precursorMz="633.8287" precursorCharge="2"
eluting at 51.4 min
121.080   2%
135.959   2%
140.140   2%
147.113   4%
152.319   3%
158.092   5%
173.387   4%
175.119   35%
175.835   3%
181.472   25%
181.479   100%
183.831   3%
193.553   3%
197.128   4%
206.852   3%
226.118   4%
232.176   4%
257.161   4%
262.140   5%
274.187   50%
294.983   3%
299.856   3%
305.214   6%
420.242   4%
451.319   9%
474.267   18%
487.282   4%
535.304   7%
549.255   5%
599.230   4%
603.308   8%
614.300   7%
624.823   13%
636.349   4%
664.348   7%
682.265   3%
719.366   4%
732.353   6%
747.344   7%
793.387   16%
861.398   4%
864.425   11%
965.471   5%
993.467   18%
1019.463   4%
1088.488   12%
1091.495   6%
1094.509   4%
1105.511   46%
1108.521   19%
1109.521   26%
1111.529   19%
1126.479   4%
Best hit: (+304.21)-TEEEAEVR
P(correct): 0.99
Other contenders: nothing close
Modified residues: a TMTpro tag on the N-terminus
Elemental formula: C46[13C]7H88N12[15N]2O21
Precursor error: +0.4 ppm
Bond coverage: 7 of 7
Protein: Pinin (Pnn, O35691)
Protein positions: 365-372
Order not shown by the fragments: none
Labelled peaks: y2 = 274.187; y1 = 175.119; y4 = 474.267; b6 = 993.467; b4 = 793.387; precursor-H2O 2+ = 624.823; b5 = 864.425; y5 = 603.308; b3 = 664.348; b2 = 535.304; y6 = 732.353; whole tag = 305.214; y1-NH3 = 158.092; a6 = 965.471; y2-NH3 = 257.161; y7 = 861.398; a3 = 636.349

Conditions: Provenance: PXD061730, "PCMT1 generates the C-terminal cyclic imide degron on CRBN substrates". Species listed for the study: Homo sapiens and Mus musculus. Experimental condition: run type: fraction series; material: hippocampus; tmt channels: wild type and Crbn knockout mice (4 each); fraction: 4. Enzyme: trypsin. Instrument and fragmentation method: Orbitrap Eclipse, HCD.